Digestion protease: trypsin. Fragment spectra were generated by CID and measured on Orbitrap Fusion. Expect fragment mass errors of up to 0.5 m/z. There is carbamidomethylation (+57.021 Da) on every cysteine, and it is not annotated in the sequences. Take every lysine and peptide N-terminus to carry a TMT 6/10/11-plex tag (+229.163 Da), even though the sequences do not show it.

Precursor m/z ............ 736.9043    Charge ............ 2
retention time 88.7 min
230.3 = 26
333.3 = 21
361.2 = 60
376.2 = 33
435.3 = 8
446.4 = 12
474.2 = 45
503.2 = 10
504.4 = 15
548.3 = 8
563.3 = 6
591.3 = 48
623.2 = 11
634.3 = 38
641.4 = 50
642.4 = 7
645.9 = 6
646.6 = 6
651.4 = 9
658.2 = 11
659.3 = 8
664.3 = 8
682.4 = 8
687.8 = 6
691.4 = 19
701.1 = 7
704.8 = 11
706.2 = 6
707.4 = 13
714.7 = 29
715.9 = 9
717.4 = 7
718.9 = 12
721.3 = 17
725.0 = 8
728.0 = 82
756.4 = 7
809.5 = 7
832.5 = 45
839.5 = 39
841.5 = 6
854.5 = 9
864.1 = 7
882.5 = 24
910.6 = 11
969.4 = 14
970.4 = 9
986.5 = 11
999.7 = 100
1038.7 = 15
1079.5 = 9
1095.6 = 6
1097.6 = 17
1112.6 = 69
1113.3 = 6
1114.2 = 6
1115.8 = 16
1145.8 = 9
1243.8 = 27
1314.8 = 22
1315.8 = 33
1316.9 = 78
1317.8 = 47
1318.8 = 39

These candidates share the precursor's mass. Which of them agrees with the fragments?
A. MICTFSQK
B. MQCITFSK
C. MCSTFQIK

MICTFSQK, candidate A.

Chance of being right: 0.99
Marked peaks: 333.3: a1, 361.2: b1, 376.2: y1, 446.4: a2, 474.2: b2, 504.4: y2, 591.3: y3, 634.3: b3, 717.4: b4-H2O, 721.3: y4-NH3, 728.0: p-H2O++, 839.5: y5, 854.5: a5, 882.5: b5, 969.4: b6, 970.4: b6 isotope, 999.7: y6, 1079.5: b7-H2O, 1095.6: y7-NH3, 1097.6: b7, 1112.6: y7